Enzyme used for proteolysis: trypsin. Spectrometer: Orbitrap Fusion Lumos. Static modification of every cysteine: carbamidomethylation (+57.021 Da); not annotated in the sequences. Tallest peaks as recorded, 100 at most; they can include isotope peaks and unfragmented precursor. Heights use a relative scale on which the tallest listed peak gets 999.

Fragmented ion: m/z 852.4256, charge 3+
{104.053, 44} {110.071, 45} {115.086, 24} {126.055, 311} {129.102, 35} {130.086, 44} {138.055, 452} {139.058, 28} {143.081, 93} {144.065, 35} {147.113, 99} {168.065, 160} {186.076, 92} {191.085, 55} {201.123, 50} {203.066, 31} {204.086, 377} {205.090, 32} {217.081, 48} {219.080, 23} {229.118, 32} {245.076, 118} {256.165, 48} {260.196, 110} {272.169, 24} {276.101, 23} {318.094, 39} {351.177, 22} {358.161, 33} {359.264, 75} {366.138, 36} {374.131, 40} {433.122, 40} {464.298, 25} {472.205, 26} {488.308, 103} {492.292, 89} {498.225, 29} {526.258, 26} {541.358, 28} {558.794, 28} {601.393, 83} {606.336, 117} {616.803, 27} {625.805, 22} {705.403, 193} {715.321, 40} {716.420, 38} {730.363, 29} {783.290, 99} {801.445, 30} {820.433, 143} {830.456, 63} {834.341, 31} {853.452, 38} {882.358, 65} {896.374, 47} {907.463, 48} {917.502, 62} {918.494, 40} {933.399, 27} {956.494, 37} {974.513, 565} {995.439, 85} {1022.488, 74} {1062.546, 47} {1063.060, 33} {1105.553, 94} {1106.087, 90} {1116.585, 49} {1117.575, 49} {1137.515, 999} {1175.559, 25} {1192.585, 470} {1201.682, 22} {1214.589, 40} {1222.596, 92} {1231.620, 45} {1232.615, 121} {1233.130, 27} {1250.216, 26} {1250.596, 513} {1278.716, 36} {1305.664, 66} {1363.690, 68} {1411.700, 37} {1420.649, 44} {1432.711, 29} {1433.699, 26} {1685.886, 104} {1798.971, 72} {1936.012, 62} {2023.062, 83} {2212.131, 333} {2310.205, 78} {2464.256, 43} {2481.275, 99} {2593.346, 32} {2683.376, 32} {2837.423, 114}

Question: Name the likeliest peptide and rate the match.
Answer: AAIVHNVDSDDLISMGSNDIEVLK [0.99]

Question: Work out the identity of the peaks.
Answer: y1 147.113; y2 260.196; y3 359.264; y4 488.308; y5 601.393; y6 716.420; y7 830.456; y9 974.513; y10 1105.553; y11 1192.585; y12 1305.664; b2 143.081; b3 256.165; b5 492.292; b6 606.336; b7 705.403; b8 820.433; b9 907.463; b10 1022.488; b11 1137.515; b12 1250.596; b12^2 625.805; b13 1363.690; y1-H2O 129.102; y1-NH3 130.086; y9-H2O 956.494; y11-NH3 1175.559; b12-H2O^2 616.803; b14-H2O 1432.711; a2 115.086; a5 464.298; a12 1222.596; int SM-CO 191.085; int IS 201.123; int DS 203.066; int SM 219.080; int DL 229.118; int SMG 276.101; int DSD 318.094; int VHN 351.177; int DIE 358.161; int GSND 374.131; int DSDD 433.122; int NDIE 472.205; imm M 104.053; imm H 110.071

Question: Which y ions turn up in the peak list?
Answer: y1, y2, y3, y4, y5, y6, y7, y9, y10, y11 and y12.

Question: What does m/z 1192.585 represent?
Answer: The ion at m/z 1192.585 is y11, corresponding to the last 11 residues (SMGSNDIEVLK), charge 1+.

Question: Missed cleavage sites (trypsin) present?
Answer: There are none.

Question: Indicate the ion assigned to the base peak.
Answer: m/z 1137.515 is b11: the first 11 residues (AAIVHNVDSDD), charge 1+.